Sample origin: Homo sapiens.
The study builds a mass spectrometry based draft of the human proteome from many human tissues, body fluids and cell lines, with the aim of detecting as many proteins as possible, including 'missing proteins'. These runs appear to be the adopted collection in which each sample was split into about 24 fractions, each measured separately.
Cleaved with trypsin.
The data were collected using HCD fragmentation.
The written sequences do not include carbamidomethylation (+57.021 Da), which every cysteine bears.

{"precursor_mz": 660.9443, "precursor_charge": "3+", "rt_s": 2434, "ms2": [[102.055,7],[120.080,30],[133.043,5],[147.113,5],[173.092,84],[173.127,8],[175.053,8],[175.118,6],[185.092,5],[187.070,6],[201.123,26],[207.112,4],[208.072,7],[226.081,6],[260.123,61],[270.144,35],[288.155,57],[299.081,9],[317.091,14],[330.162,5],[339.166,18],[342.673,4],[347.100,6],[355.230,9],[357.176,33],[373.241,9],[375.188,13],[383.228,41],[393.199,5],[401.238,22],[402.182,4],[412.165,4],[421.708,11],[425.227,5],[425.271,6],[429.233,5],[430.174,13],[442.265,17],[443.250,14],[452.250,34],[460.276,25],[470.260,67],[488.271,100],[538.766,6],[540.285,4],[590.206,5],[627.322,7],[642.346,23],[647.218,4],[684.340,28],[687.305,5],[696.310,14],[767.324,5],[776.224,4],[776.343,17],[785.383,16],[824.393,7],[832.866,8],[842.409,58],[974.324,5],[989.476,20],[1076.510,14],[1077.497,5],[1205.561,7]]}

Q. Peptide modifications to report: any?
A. Yes. Mods: acetylation on the N-terminus.

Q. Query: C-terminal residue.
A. Residue: arginine (R).

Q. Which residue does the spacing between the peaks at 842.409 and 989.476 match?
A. Gap of 147.067 observed, consistent with residue mass 147.068 for phenylalanine (F).

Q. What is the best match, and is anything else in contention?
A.
- [Acetyl]-CNLCGEESFGTGSDHLR 0.99

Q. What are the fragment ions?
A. 102.055: imm(E) | 120.080: imm(F) | 133.043: imm(C(cam)) | 175.053: a1 | 175.118: y1 | 299.081: b2-H2O | 317.091: b2 | 342.673: y6(2+) | 347.100: internal-CGE | 393.199: y7(2+) | 402.182: a3 | 412.165: b3-H2O | 421.708: y8(2+) | 430.174: b3 | 540.285: y4 | 590.206: b4 | 627.322: y5 | 647.218: b5 | 684.340: y6 | 687.305: y13-H2O(2+) | 696.310: y13(2+) | 767.324: y14-H2O(2+) | 785.383: y7 | 824.393: y8-H2O | 832.866: y15(2+) | 842.409: y8 | 974.324: b8-H2O | 989.476: y9 | 1076.510: y10 | 1205.561: y11